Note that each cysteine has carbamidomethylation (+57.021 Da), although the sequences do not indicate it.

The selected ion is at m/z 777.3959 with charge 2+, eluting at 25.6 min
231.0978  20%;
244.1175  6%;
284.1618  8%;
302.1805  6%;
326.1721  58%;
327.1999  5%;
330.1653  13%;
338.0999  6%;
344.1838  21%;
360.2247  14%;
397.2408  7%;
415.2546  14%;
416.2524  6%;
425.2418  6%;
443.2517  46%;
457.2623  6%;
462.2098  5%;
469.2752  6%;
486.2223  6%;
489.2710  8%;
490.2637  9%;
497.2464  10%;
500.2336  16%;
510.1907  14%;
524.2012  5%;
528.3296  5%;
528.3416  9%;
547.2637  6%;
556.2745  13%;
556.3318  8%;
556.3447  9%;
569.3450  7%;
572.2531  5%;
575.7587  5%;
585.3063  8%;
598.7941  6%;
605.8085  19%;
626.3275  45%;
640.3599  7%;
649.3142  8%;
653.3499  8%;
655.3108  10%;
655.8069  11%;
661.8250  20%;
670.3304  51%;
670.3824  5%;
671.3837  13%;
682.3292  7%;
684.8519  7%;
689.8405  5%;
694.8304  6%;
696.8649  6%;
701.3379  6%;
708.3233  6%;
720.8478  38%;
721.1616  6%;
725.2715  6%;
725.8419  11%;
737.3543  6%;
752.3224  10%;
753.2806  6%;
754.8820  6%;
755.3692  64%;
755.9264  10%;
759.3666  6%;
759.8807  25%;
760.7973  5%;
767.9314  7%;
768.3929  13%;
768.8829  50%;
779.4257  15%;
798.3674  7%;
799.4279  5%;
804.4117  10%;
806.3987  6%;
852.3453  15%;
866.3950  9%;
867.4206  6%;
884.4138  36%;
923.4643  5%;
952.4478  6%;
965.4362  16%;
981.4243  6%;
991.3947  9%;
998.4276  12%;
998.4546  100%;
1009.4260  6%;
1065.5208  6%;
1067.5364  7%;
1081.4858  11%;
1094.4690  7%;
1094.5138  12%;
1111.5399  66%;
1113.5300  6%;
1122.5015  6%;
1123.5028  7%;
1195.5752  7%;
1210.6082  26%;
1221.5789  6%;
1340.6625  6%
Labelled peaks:
360.22 → y3
489.27 → y4
626.33 → y5
755.37 → y6
884.41 → y7
998.45 → y8
1111.54 → y9
556.27 → y9++
670.33 → y11++
720.85 → y12++
330.17 → b3
443.25 → b4
556.33 → b5
670.38 → b6
799.43 → b7
1065.52 → b9
737.35 → y6-H2O
866.40 → y7-H2O
981.42 → y8-NH3
1094.51 → y9-NH3
547.26 → y9-H2O++
425.24 → b4-H2O
653.35 → b6-NH3
415.25 → a4
528.34 → a5
768.39 → prec-H2O++
768.88 → prec-NH3++
486.22 → internal INQ[Deamidated]E
What it could be:
* LTDIINQ[Deamidated]EHENVK [secure]
Calculated mass: 1552.7733 Da; Precursor mass error: +2.5 ppm; Matched intensity: 49%; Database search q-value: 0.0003; Observed mass: 1552.777 Da; Order not shown by the fragments: N11-K13

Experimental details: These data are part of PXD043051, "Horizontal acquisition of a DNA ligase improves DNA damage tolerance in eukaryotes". The sample was obtained from Adineta vaga. Sample details: material: whole animal soluble protein extract. Proteins were subjected to digestion with trypsin. Instrument | timsTOF Pro.